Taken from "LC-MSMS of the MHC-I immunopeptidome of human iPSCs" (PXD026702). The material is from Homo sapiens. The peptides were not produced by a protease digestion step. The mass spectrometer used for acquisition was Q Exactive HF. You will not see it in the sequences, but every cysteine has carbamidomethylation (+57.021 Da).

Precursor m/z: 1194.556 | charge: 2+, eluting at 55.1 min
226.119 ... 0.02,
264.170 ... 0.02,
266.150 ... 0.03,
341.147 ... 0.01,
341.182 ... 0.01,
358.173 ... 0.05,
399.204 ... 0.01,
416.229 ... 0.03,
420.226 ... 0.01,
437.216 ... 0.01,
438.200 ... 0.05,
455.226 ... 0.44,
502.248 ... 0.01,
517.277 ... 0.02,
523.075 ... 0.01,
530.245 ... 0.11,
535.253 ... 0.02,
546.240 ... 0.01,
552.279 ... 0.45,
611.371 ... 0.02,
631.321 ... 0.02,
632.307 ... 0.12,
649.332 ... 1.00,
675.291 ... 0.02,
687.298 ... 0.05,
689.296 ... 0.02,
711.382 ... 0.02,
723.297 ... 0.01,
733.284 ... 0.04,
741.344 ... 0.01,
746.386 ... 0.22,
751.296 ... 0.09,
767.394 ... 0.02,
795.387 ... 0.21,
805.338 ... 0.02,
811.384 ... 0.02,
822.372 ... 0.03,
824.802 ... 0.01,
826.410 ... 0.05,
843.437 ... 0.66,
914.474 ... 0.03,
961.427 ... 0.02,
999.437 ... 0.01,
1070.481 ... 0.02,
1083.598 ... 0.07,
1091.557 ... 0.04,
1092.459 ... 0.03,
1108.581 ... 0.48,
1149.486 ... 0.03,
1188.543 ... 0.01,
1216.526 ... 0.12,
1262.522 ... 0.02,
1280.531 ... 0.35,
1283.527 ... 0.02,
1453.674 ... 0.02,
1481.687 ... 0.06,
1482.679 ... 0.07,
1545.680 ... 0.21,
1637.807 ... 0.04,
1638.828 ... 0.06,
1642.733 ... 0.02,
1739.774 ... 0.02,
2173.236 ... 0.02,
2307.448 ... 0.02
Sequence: MGMGVAGM[Oxidation]PPFGMPPAPPPPPPQN, probability 60% or MGM[Oxidation]GVAGMPPFGMPPAPPPPPPQN, probability 25% or M[Oxidation]GMGVAGMPPFGMPPAPPPPPPQN, probability 5%
Source protein: Splicing factor 1 (SF1, Q15637)
Measured neutral mass: 2387.097 Da
Peak identities (first sequence):
| m/z | ion |
|---|---|
| 649.332 | y6 |
| 843.437 | y8 |
| 1108.581 | y11 |
| 552.279 | y5 |
| 455.226 | y4 |
| 1280.531 | b13 |
| 746.386 | y7 |
| 1545.680 | b16 |
| 1216.526 | b13-CH4SO |
| 632.307 | y6-NH3 |
| 530.245 | int(PPFGM) |
| 751.296 | b8 |
| 687.298 | b8-CH4SO |
| 358.173 | y3 |
| 438.200 | y4-NH3 |
| 826.410 | y8-NH3 |
| 733.284 | b8-H2O |
| 1637.807 | y16 |
| 1091.557 | y11-NH3 |
| 914.474 | y9 |
| 266.150 | int(PPA) |
| 1149.486 | b12 |
| 517.277 | int(PPPPQ) |
| 535.253 | y5-NH3 |
| 1262.522 | b13-H2O |
| 1642.733 | b17 |
| 226.119 | int(PQ) |
| 1739.774 | b18 |
| 723.297 | a8 |
| 437.216 | y4-H2O |
| 399.204 | int(PPFG) |
| 420.226 | int(PPPQ) |
| 341.147 | y3-NH3 |